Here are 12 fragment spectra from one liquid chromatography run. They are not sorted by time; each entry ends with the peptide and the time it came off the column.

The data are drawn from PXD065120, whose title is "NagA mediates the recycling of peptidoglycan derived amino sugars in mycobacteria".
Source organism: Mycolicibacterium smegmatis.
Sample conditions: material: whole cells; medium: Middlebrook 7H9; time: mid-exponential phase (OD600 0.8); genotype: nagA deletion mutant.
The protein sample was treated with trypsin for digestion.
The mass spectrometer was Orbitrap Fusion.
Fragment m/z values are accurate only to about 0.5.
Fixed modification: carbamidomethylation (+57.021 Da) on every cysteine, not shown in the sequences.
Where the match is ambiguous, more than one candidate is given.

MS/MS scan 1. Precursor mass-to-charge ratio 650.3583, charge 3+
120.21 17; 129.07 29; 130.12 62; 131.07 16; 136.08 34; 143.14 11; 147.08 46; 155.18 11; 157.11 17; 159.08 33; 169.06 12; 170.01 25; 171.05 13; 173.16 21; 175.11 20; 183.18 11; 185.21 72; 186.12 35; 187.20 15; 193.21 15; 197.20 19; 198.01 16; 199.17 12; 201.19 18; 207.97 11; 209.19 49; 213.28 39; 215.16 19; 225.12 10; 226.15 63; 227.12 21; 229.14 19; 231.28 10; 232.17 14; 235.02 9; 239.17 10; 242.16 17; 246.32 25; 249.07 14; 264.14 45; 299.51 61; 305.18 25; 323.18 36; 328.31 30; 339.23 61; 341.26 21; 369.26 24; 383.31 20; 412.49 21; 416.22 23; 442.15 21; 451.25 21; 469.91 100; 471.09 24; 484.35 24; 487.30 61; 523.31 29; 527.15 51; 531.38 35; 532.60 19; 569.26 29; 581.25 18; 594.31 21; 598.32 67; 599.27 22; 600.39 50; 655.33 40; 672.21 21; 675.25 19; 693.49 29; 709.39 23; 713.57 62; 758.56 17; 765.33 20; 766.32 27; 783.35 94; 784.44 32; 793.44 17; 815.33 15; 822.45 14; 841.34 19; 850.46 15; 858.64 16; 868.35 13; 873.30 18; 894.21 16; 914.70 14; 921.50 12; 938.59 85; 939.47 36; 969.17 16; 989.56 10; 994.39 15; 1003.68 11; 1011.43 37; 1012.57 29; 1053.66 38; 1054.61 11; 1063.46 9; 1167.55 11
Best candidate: HANFGAGQIDPQLLAAVVK
Certainty: confident
Competing matches: none
Peaks accounted for: 147.08 y1 | 246.32 y2 | 173.16 y3(2+) | 416.22 y4 | 487.30 y5 | 600.39 y6 | 713.57 y7 | 938.59 y9 | 469.91 y9(2+) | 1053.66 y10 | 209.19 b2 | 323.18 b3 | 264.14 b5(2+) | 598.32 b6 | 655.33 b7 | 783.35 b8 | 1011.43 b10 | 675.25 b13(2+) | 129.07 y1-H2O | 229.14 y2-NH3 | 305.18 b3-H2O | 581.25 b6-NH3 | 765.33 b8-H2O | 766.32 b8-NH3 | 758.56 b15-H2O(2+) | 328.31 b7(2+) or y3-NH3 | 527.15 b5 or y10(2+) | 120.21 imm. F | 599.27 b6 13C | 784.44 b8 13C | 939.47 y9 13C | 1012.57 b10 13C | 1054.61 y10 13C
Retention time: 83.1 min

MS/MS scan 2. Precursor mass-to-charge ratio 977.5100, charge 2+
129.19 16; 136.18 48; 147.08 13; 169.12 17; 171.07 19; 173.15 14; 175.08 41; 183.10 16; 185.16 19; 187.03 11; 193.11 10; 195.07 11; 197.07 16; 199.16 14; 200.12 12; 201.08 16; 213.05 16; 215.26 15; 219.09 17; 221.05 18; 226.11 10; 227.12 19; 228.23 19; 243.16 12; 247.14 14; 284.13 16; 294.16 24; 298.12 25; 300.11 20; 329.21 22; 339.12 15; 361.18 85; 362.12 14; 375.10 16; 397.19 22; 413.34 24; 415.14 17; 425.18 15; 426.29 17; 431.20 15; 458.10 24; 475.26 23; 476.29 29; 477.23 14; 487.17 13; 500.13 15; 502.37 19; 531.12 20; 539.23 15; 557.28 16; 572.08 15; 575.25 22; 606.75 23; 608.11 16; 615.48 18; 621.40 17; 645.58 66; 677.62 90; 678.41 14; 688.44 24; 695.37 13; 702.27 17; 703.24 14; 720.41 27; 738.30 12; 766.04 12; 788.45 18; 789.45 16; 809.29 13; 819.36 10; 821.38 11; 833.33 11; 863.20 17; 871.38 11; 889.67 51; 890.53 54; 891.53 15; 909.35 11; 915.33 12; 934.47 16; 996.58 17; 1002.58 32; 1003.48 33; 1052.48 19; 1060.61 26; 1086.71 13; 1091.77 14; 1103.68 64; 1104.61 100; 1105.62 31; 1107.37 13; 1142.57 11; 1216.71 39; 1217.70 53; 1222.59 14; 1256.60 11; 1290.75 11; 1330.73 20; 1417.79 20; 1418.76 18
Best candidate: YGSTESLITITTLVNGER
Certainty: confident
Competing matches: none
Peaks accounted for: 175.08 y1 | 361.18 y3 | 475.26 y4 | 788.45 y7 | 889.67 y8 | 1002.58 y9 | 1103.68 y10 | 1216.71 y11 | 221.05 b2 | 738.30 b7 | 557.28 y5-NH3 | 720.41 b7-H2O | 934.47 b9-H2O | 193.11 a2 | 362.12 y3 13C
Retention time: 96.2 min

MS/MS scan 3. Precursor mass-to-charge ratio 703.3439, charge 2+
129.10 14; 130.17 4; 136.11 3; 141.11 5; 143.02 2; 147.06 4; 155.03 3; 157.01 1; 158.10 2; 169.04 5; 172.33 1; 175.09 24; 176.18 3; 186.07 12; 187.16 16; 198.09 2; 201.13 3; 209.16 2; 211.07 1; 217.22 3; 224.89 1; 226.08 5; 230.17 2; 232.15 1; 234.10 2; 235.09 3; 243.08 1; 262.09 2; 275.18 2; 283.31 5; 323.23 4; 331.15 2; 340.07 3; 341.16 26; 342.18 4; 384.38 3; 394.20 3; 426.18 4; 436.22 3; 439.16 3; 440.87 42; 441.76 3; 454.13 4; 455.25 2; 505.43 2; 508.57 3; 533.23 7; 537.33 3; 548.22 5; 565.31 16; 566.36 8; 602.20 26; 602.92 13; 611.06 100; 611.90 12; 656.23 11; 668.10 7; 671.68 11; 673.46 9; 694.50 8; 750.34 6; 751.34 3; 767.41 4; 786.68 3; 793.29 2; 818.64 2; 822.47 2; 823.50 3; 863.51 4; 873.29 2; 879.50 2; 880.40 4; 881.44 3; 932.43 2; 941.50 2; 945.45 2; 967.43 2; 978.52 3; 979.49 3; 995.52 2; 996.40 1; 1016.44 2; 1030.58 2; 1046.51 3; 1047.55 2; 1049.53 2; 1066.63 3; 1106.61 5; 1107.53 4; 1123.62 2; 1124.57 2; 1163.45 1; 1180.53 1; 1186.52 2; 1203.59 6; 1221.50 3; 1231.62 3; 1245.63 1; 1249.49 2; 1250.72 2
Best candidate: ANPGADISDAYRR
Certainty: confident
Competing matches: none
Peaks accounted for: 175.09 y1 | 331.15 y2 | 565.31 y4 | 767.41 y6 | 880.40 y7 | 440.87 y7(2+) | 1066.63 y9 | 611.06 y11(2+) | 186.07 b2 | 283.31 b3 | 340.07 b4 | 1231.62 b12 | 548.22 y4-NH3 | 750.34 y6-NH3 | 863.51 y7-NH3 | 978.52 y8-NH3 | 1049.53 y9-NH3 | 169.04 b2-NH3 | 323.23 b4-NH3 | 394.20 b5-NH3 | 694.50 p-H2O(2+) | 136.11 imm. Y | 751.34 y6-NH3 13C | 881.44 y7 13C | 979.49 y8-NH3 13C
Retention time: 29.2 min

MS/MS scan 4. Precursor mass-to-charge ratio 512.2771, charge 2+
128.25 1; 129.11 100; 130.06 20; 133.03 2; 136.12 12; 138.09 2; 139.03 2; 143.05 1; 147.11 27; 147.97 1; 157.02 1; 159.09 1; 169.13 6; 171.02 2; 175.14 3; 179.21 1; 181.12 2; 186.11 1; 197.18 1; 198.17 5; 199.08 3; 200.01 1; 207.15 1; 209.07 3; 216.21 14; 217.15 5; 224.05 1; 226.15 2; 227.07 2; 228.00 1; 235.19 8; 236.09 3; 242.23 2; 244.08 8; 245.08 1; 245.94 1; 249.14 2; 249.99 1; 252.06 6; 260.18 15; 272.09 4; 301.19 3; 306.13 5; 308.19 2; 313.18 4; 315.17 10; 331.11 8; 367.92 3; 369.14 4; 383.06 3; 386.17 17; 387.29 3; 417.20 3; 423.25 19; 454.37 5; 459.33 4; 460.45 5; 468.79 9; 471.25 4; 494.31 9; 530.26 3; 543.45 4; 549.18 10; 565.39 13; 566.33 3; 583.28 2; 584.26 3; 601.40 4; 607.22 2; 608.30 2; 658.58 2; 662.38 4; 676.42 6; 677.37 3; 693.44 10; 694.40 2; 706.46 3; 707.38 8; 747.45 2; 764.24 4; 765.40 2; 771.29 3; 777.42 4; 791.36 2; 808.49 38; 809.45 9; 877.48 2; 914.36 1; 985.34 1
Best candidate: SKDQAAYLK
Certainty: confident
Competing matches: none
Peaks accounted for: 147.11 y1 | 260.18 y2 | 423.25 y3 | 494.31 y4 | 565.39 y5 | 693.44 y6 | 808.49 y7 | 468.79 y8(2+) | 216.21 b2 | 331.11 b3 | 459.33 b4 | 530.26 b5 | 601.40 b6 | 877.48 b8 | 129.11 y1-H2O | 242.23 y2-H2O | 676.42 y6-NH3 | 198.17 b2-H2O | 313.18 b3-H2O | 583.28 b6-H2O | 584.26 b6-NH3 | 136.12 imm. Y | 566.33 y5 13C | 677.37 y6-NH3 13C | 694.40 y6 13C | 809.45 y7 13C
Retention time: 21.3 min

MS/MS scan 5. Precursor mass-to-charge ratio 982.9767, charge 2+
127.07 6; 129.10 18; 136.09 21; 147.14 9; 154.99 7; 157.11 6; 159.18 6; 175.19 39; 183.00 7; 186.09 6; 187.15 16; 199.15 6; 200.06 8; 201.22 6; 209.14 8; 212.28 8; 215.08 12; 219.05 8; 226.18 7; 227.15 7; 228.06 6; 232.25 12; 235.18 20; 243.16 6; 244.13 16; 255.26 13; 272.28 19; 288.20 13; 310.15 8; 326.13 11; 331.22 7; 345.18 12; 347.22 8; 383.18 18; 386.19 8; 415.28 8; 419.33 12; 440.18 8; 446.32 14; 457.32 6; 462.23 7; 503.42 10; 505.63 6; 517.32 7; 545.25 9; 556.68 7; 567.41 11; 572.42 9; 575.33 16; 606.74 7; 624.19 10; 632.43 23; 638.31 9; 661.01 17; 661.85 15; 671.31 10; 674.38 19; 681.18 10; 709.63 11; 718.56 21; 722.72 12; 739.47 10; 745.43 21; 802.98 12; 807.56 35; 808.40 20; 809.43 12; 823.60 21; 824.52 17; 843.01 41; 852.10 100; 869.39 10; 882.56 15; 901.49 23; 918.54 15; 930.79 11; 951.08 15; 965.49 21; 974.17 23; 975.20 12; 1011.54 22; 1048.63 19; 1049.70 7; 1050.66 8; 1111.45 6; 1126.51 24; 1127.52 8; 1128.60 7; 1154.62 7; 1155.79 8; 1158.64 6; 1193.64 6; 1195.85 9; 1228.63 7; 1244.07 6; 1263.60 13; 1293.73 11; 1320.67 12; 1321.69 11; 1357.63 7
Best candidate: YVGPIDGHDEHAVESALR
Certainty: confident
Competing matches: none
Peaks accounted for: 175.19 y1 | 288.20 y2 | 446.32 y4 | 575.33 y5 | 674.38 y6 | 745.43 y7 | 882.56 y8 | 1011.54 y9 | 1126.51 y10 | 1263.60 y11 | 632.43 y11(2+) | 1320.67 y12 | 661.01 y12(2+) | 718.56 y13(2+) | 823.60 y15(2+) | 852.10 y16(2+) | 901.49 y17(2+) | 157.11 y1-H2O | 843.01 y16-H2O(2+) | 235.18 a2 | 974.17 p-H2O(2+) | 1127.52 y10 13C | 1321.69 y12 13C
Retention time: 45.3 min

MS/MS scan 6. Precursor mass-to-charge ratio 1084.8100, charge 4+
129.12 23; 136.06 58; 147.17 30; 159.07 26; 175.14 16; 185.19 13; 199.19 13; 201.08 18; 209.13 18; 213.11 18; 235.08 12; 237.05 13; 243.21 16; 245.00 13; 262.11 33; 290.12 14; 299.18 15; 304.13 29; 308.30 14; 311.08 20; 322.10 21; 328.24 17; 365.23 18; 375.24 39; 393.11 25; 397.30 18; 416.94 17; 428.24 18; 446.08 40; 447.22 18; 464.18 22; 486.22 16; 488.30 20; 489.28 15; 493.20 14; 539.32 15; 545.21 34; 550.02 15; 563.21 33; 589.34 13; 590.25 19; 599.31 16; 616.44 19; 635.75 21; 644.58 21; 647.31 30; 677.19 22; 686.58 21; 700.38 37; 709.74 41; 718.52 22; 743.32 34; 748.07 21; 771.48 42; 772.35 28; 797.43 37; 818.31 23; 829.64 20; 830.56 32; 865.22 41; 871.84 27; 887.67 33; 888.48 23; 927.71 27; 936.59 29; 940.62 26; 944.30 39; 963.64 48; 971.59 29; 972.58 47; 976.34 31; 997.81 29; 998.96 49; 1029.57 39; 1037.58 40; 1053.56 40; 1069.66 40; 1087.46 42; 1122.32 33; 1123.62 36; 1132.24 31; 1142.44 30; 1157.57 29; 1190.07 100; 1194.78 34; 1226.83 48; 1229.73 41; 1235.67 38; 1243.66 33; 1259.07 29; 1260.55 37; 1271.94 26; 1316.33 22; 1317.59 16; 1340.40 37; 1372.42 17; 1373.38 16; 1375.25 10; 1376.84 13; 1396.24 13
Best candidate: GTYAAVAHPAIVEHLQNLGINAIELM(ox)PVHHFANDSTLIDK
Certainty: confident
Competing matches: none
Peaks accounted for: 147.17 y1 | 262.11 y2 | 375.24 y3 | 488.30 y4 | 589.34 y5 | 976.34 y9 | 1123.62 y10 | 1260.55 y11 | 797.43 y14(2+) | 927.71 y16(2+) | 159.07 b2 | 322.10 b3 | 393.11 b4 | 464.18 b5 | 563.21 b6 | 771.48 b8 | 748.07 b22(3+) | 1372.42 b26(2+) | 129.12 y1-H2O | 304.13 b3-H2O | 365.23 a4 | 136.06 imm. Y
Retention time: 86.7 min

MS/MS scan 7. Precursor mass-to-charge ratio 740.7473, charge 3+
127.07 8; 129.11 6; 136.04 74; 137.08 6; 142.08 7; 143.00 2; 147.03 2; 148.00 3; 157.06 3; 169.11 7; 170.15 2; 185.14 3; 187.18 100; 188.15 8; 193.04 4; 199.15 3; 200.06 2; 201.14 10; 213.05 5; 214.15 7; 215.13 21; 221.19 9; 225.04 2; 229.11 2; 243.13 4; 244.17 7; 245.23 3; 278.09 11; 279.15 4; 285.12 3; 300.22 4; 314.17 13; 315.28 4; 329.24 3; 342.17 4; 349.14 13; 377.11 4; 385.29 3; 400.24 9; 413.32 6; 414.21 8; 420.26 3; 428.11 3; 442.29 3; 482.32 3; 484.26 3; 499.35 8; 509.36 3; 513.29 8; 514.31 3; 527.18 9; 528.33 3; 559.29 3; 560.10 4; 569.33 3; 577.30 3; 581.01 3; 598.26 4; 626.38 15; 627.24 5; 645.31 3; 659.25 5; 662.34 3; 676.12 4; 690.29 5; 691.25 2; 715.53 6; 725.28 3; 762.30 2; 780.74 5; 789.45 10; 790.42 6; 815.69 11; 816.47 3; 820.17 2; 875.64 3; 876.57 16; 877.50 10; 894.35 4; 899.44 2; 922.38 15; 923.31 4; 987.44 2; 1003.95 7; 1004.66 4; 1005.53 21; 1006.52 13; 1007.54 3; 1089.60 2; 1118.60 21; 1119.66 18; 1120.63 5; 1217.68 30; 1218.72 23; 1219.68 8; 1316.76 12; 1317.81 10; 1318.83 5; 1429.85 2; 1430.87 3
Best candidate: DVYGGVAELVVLESYLLRPK
Certainty: confident
Competing matches: none
Peaks accounted for: 147.03 y1 | 244.17 y2 | 400.24 y3 | 513.29 y4 | 626.38 y5 | 314.17 y5(2+) | 789.45 y6 | 876.57 y7 | 1005.53 y8 | 1118.60 y9 | 1217.68 y10 | 1316.76 y11 | 1429.85 y12 | 715.53 y12(2+) | 815.69 y14(2+) | 922.38 y17(2+) | 215.13 b2 | 662.34 b7 | 129.11 y1-H2O | 187.18 a2 | 136.04 imm. Y | 514.31 y4 13C | 627.24 y5 13C | 790.42 y6 13C | 877.50 y7 13C | 1006.52 y8 13C | 1119.66 y9 13C | 1218.72 y10 13C | 1317.81 y11 13C
Retention time: 109.1 min

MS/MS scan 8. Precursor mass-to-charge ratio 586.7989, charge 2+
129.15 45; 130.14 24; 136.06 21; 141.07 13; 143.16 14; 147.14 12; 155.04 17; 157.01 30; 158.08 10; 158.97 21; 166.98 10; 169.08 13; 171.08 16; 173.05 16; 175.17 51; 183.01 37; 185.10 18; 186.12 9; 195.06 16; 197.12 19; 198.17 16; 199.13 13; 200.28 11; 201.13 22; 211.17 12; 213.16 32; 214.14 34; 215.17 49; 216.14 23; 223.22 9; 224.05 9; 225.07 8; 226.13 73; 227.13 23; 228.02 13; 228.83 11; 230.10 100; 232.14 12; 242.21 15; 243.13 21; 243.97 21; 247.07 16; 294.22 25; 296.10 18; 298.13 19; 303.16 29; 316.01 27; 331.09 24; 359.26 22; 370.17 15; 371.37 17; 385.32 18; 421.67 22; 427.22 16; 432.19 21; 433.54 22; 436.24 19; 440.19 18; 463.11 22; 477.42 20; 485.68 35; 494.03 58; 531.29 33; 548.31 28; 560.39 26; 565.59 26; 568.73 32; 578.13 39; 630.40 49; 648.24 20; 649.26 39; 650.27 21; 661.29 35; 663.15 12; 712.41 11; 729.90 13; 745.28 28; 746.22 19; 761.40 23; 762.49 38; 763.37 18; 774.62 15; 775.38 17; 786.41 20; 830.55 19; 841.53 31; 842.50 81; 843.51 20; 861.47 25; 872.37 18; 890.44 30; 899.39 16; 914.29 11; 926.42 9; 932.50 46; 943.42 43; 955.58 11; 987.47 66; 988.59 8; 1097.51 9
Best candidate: TQTPDVGDLAR
Certainty: confident
Competing matches: none
Peaks accounted for: 175.17 y1 | 359.26 y3 | 531.29 y5 | 630.40 y6 | 745.28 y7 | 842.50 y8 | 943.42 y9 | 230.10 b2 | 331.09 b3 | 213.16 b2-NH3 | 303.16 a3 | 578.13 p-H2O(2+) | 843.51 y8 13C
Retention time: 39.0 min

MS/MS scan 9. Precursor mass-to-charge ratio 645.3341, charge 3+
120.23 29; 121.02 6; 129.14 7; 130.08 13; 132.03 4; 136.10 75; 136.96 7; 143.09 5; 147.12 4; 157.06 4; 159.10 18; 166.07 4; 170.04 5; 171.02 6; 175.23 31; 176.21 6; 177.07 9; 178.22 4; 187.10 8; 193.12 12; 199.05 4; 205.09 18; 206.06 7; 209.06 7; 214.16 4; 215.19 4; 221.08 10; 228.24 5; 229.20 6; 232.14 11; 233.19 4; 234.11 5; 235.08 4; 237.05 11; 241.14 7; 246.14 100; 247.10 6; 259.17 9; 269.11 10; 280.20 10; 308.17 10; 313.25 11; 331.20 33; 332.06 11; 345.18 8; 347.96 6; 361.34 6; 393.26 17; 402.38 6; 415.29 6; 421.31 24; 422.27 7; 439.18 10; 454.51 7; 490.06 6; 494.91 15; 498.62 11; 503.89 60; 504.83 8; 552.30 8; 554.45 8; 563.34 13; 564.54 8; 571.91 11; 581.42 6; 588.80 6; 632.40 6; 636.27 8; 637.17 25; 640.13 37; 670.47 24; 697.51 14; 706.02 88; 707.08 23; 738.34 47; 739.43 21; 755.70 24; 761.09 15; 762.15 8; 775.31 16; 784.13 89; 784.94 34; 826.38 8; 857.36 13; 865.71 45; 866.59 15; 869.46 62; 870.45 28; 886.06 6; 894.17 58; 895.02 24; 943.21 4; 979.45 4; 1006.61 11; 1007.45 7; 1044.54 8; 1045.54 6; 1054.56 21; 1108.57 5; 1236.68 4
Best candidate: FGYGVATIEQHVSVDRR
Certainty: confident
Competing matches: none
Peaks accounted for: 175.23 y1 | 331.20 y2 | 632.40 y5 | 563.34 y9(2+) | 670.47 y11(2+) | 706.02 y12(2+) | 755.70 y13(2+) | 503.89 y13(3+) | 784.13 y14(2+) | 865.71 y15(2+) | 894.17 y16(2+) | 205.09 b2 | 313.25 y2-H2O | 554.45 y9-H2O(2+) | 187.10 b2-H2O | 177.07 a2 | 136.10 imm. Y
Retention time: 49.2 min

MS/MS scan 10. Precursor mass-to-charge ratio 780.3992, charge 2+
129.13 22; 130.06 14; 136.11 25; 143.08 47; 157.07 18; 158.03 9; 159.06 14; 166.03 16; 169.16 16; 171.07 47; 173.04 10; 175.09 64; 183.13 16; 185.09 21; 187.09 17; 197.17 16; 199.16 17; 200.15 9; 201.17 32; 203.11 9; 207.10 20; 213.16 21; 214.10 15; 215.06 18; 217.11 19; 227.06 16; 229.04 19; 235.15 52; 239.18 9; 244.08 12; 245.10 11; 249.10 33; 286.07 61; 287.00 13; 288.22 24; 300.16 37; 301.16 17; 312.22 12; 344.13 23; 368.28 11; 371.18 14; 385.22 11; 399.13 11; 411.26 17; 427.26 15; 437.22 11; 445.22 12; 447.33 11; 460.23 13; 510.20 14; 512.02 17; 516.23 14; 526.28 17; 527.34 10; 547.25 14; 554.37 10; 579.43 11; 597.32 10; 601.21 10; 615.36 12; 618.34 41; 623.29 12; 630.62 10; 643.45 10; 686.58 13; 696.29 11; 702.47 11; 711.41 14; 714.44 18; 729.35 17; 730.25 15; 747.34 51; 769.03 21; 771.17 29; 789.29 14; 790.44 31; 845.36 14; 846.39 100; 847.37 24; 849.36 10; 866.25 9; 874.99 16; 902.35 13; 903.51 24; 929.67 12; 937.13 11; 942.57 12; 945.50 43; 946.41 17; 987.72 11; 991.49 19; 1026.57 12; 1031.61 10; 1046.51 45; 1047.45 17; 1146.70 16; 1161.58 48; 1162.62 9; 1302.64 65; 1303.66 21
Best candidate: AVDLDTVVEASGIDR
Certainty: confident
Competing matches: none
Peaks accounted for: 175.09 y1 | 460.23 y4 | 547.25 y5 | 618.34 y6 | 747.34 y7 | 846.39 y8 | 945.50 y9 | 1046.51 y10 | 1161.58 y11 | 171.07 b2 | 286.07 b3 | 399.13 b4 | 615.36 b6 | 714.44 b7 | 157.07 y1-H2O | 385.22 y3-H2O | 729.35 y7-H2O | 597.32 b6-H2O | 696.29 b7-H2O | 143.08 a2 | 371.18 a4 | 847.37 y8 13C | 946.41 y9 13C | 1047.45 y10 13C | 1162.62 y11 13C
Retention time: 84.6 min

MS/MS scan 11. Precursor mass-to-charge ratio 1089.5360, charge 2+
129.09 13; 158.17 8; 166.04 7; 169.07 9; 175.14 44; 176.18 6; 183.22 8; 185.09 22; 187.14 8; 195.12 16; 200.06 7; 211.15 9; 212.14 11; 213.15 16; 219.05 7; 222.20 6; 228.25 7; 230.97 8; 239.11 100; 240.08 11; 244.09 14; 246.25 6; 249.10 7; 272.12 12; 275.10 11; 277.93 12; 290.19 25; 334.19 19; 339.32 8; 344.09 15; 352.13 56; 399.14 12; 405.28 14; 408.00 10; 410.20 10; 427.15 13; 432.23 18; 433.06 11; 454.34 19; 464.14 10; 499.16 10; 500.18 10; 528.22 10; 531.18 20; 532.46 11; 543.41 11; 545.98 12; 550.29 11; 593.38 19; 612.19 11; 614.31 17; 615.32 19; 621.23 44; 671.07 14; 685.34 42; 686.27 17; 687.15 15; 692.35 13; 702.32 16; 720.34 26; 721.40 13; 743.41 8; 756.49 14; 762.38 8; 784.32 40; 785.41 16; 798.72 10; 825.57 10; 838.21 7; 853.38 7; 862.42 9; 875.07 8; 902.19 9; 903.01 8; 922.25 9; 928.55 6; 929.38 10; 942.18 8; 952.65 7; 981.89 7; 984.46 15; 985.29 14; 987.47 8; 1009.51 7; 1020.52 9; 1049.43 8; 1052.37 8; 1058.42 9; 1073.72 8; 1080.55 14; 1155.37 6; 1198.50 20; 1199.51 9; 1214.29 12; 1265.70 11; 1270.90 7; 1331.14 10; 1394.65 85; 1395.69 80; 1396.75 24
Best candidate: THLM(ox)DAVPVTLGQEFGGYAR
Certainty: confident
Competing matches: none
Peaks accounted for: 175.14 y1 | 246.25 y2 | 984.46 y9 | 1198.50 y11 | 1394.65 y13 | 239.11 b2 | 352.13 b3 | 499.16 b4 | 614.31 b5 | 685.34 b6 | 784.32 b7 | 228.25 y2-H2O | 334.19 b3-H2O | 211.15 a2 | 853.38 a8 | 1080.55 p-H2O(2+) | 686.27 b6 13C | 785.41 b7 13C | 1199.51 y11 13C | 1395.69 y13 13C
Retention time: 73.1 min

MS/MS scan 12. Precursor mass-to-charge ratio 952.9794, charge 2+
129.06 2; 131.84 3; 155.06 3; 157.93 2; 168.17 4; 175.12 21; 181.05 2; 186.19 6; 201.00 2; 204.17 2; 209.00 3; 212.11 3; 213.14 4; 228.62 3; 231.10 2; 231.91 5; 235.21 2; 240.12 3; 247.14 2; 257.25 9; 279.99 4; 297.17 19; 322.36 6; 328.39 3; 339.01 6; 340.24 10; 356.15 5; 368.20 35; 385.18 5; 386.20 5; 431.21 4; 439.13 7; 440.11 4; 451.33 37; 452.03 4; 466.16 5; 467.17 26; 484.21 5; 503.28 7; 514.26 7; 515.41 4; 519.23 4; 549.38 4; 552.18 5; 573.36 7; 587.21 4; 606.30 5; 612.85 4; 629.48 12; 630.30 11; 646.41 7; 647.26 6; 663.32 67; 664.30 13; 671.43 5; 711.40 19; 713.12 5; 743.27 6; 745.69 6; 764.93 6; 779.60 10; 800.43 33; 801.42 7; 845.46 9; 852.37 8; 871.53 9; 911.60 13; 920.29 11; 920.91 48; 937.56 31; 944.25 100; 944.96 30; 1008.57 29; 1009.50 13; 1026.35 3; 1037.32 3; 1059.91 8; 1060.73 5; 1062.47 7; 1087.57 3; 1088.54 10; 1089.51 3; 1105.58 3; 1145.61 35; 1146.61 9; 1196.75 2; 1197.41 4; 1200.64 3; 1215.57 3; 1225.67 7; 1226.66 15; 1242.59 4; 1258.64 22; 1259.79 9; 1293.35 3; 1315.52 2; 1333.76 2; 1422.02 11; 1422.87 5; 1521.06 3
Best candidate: QGAGAVYLHAHHPDIYR
Certainty: confident
Competing matches: none
Peaks accounted for: 175.12 y1 | 451.33 y3 | 663.32 y5 | 800.43 y6 | 937.56 y7 | 1008.57 y8 | 1145.61 y9 | 573.36 y9(2+) | 1258.64 y10 | 711.40 y11(2+) | 186.19 b2 | 257.25 b3 | 385.18 b5 | 484.21 b6 | 1105.58 b11 | 1242.59 b12 | 549.38 y4-NH3 | 646.41 y5-NH3 | 168.17 b2-H2O | 240.12 b3-NH3 | 297.17 b4-NH3 | 368.20 b5-NH3 | 467.17 b6-NH3 | 629.48 b7-H2O | 1087.57 b11-H2O | 1088.54 b11-NH3 | 1225.67 b12-NH3 | 944.25 p-H2O(2+) | 944.96 p-NH3(2+) | 664.30 y5 13C | 801.42 y6 13C | 1009.50 y8 13C | 1089.51 b11-NH3 13C | 1146.61 y9 13C | 1259.79 y10 13C
Retention time: 30.4 min